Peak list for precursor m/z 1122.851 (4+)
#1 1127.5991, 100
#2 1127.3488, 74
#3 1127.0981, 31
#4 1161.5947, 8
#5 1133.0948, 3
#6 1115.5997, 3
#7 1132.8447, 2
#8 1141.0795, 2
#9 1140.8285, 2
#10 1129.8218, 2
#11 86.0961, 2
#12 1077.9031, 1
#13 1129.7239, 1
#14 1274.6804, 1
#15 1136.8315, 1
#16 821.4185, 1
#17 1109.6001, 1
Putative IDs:
- IRN[Ammonia-loss]DDLNYIQTLLTVSLTLHLLQADEHTLPIAADLMTSSR, 15%
- IRNDDLN[Ammonia-loss]YIQTLLTVSLTLHLLQADEHTLPIAADLMTSSR, 15%
- IRNDDLNYIQ[Ammonia-loss]TLLTVSLTLHLLQADEHTLPIAADLMTSSR, 5%
- IRNDDLNYIQTLLTVSLTLHLLQ[Ammonia-loss]ADEHTLPIAADLMTSSR, 5%
What each peak is for the leading candidate:
#1 1127.5991, 100 <?>
#2 1127.3488, 74 <?>
#3 1127.0981, 31 <?>
#4 1161.5947, 8 <y11>
#5 1133.0948, 3 <?>
#6 1115.5997, 3 <?>
#7 1132.8447, 2 <?>
#8 1141.0795, 2 <?>
#9 1140.8285, 2 <?>
#10 1129.8218, 2 <?>
#11 86.0961, 2 <immonium L/I>
#12 1077.9031, 1 <?>
#13 1129.7239, 1 <?>
#14 1274.6804, 1 <y12>
#15 1136.8315, 1 <?>
#16 821.4185, 1 <y15 2+>
#17 1109.6001, 1 <?>

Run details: Proteolysis was carried out with trypsin. Which fragmentation method? CID.